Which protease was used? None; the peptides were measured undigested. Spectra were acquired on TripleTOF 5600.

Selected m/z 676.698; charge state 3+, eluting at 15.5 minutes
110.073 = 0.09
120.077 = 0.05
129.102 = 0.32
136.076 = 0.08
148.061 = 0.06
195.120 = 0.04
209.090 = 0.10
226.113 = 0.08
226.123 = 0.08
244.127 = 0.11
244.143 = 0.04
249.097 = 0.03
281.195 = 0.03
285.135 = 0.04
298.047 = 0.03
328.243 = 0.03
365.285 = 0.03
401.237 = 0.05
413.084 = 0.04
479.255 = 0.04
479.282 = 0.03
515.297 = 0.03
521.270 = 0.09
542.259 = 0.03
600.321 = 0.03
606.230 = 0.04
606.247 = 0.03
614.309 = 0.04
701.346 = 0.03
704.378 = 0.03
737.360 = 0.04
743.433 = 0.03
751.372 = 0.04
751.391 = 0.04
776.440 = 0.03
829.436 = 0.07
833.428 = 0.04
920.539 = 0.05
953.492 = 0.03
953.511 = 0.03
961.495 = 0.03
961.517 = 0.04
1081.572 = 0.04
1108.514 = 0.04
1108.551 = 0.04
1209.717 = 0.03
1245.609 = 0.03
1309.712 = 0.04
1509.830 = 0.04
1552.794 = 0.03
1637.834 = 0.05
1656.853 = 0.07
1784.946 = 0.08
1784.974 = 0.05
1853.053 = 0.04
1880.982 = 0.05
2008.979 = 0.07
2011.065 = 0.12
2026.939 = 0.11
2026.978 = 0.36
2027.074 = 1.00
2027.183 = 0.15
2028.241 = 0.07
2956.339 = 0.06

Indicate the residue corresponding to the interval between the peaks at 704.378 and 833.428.
Delta = 129.050; match: glutamate (E) (residue mass 129.043).

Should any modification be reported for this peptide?
No, there is none to report.

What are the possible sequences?
DKKAVIQHFQEKVESLE (very high, 99%)

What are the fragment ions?
148.061 y1, 704.378 y6, 833.428 y7, 961.495 y8, 1108.551 y9, 1245.609 y10, 1656.853 y14, 1784.946 y15, 244.127 b2, 920.539 b8, 776.440 b13^2+, 614.309 y10-H2O^2+, 226.123 b2-H2O, 110.073 imm(H)

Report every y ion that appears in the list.
y1, y6, y7, y8, y9, y10, y14 and y15.

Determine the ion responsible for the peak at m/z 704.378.
The identity of the m/z 704.378 peak is y6: the last 6 residues (KVESLE), charge 1+.

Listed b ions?
b2, b8 and b13.